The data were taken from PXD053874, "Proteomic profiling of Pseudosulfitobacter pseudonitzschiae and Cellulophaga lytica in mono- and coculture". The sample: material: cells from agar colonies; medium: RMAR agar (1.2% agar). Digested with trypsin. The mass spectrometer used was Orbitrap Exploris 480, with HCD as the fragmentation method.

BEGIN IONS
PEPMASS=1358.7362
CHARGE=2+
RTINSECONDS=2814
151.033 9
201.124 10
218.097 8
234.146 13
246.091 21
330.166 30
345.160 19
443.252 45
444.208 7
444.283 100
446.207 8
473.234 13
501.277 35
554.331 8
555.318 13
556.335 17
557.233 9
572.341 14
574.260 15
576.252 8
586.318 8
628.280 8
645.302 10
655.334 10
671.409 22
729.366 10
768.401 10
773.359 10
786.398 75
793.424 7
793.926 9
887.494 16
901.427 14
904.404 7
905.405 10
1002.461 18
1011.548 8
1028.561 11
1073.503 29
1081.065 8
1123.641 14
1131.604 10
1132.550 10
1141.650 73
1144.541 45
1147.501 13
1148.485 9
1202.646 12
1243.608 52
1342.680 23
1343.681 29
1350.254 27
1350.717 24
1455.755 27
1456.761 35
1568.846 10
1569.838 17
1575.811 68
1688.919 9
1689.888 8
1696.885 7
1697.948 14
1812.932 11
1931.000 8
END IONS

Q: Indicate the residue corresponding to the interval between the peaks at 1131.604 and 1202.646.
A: The distance between the peaks is 71.042, which fits the residue mass of alanine (A), 71.037.

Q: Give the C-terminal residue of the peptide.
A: Lysine, written K.

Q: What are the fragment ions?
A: 234.146 (y2), 444.283 (y4), 572.341 (y5), 671.409 (y6), 887.494 (y8), 1131.604 (y10), 1202.646 (y11), 1575.811 (y14), 1081.065 (y19 2+), 201.124 (b2), 330.166 (b3), 443.252 (b4), 556.335 (b5), 1028.561 (b9), 1141.650 (b10), 793.424 (b14 2+), 554.331 (y5-H2O), 555.318 (y5-NH3), 1011.548 (b9-NH3), 1123.641 (b10-H2O), 1812.932 (b16-NH3), 444.208 (int TDVQ), 473.234 (int TENK), 576.252 (int PFEAM), 793.926 (b14 2+ iso1)

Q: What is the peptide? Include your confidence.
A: SIELITENKLPFEAMITDVQPLSK
Posterior probability: 0.99
Likely also present: NMVTGAAQMDGAILVVAATDGPMPQTR/2 at m/z 1358.17, with 246.091 (b2), 345.160 (b3), 446.207 (b4), 501.277 (y4), 645.302 (b7), 773.359 (b8), 786.398 (y7), 901.427 (y8), 904.404 (b9), 1073.503 (y10), 1144.541 (y11), 1243.608 (y12), 1342.680 (y13), 1568.846 (y15)